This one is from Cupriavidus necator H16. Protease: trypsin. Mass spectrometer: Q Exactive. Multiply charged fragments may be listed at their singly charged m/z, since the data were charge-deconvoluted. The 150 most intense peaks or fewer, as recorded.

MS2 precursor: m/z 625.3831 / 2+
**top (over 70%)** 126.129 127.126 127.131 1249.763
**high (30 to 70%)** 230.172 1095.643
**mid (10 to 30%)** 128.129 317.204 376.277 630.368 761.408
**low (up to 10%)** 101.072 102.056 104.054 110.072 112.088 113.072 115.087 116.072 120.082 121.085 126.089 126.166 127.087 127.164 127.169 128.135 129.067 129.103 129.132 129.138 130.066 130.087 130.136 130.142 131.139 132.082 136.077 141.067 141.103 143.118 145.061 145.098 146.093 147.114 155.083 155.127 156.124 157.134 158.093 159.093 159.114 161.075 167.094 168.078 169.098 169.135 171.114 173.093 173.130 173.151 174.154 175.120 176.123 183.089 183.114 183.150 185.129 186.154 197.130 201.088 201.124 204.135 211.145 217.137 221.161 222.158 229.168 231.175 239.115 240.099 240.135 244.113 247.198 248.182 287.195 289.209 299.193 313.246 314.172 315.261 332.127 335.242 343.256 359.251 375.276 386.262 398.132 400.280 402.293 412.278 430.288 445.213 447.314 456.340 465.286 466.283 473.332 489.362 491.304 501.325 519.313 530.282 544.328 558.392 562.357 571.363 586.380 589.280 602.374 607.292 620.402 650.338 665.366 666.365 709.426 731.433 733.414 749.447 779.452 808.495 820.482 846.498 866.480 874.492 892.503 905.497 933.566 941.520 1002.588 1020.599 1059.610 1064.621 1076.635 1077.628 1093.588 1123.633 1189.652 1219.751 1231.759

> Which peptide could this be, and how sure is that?
(tmt)-SLAEMIK(tmt)
Probability correct: 99%

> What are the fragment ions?
immonium E: 102.056
immonium M: 104.054
reporter: 126.129
reporter: 127.126
reporter: 127.131
reporter: 128.129
reporter: 128.135
reporter: 129.132
reporter: 129.138
reporter: 130.136
reporter: 130.142
reporter: 131.139
tag ion: 230.172
tag ion isotope: 231.175
a1: 289.209
int(LAE): 314.172
b1: 317.204
int(AEM): 332.127
y1-NH3: 359.251
y1: 376.277
a2: 402.293
b2-H2O: 412.278
b2: 430.288
int(LAEM): 445.213
a3: 473.332
y2: 489.362
b3: 501.325
a4: 602.374
y3: 620.402
b4: 630.368
y4-H2O: 731.433
a5: 733.414
y4: 749.447
b5: 761.408
y5: 820.482
a6: 846.498
b6: 874.492
y6: 933.566
precursor: 1249.763

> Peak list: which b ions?
b1, b2, b3, b4, b5 and b6.

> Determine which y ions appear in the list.
y1, y2, y3, y4, y5 and y6.